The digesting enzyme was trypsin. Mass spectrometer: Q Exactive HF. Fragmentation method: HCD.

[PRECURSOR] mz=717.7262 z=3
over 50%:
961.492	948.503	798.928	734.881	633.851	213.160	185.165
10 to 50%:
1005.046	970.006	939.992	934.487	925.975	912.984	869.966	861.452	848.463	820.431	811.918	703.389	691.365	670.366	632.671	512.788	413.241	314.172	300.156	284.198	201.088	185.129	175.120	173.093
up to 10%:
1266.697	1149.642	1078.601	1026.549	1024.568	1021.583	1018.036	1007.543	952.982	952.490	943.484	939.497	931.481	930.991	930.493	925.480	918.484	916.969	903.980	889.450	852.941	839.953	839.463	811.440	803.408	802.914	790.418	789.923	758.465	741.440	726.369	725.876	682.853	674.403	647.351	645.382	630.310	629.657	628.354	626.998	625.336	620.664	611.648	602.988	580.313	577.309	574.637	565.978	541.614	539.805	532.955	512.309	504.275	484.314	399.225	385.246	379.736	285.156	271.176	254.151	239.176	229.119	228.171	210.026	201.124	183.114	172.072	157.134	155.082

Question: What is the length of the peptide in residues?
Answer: 18 residues in total.

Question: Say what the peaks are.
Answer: {"y1 +R": 175.12, "y5": 645.38, "y6 +L": 758.47, "y6^2": 379.74, "y8 +HE": 1024.57, "y8^2": 512.79, "y9^2 +E": 577.31, "y10 +L": 1266.70, "y10^2": 633.85, "y11^2 +D": 691.37, "y12^2 +S": 734.88, "y13^2 +K(carb)": 820.43, "y14^2 +V": 869.97, "y15^2 +E": 934.49, "y16^2 +A": 970.01, "y17^2 +L": 1026.55, "b2 +VL": 213.16, "b3 +A": 284.20, "b4 +E": 413.24, "b5 +V": 512.31, "y5-17": 628.35, "y6-17": 741.44, "y8-17": 1007.54, "y8-17^2": 504.28, "y10-17^2": 625.34, "y11-17^2": 682.85, "y12-18^2": 725.88, "y12-17^2": 726.37, "y13-17^2": 811.92, "y14-17^2": 861.45, "y15-18^2": 925.48, "y15-17^2": 925.98, "y16-17^2": 961.49, "y17-17^2": 1018.04, "a2": 185.17, "a4": 385.25, "a5": 484.31, "int. LA-28": 157.13, "int. AE-28": 173.09, "int. LS-18": 183.11, "int. LA": 185.13, "int. AE": 201.09, "int. LS": 201.12, "int. EV": 229.12, "int. VK(carb)": 271.18, "int. AEV": 300.16, "int. LAE": 314.17}

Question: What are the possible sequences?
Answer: VLAEVK(carb)SDLEHELSVQRR [0.90]

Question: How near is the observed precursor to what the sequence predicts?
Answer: Calculated m/z 717.7221 implies an error of +5.8 ppm.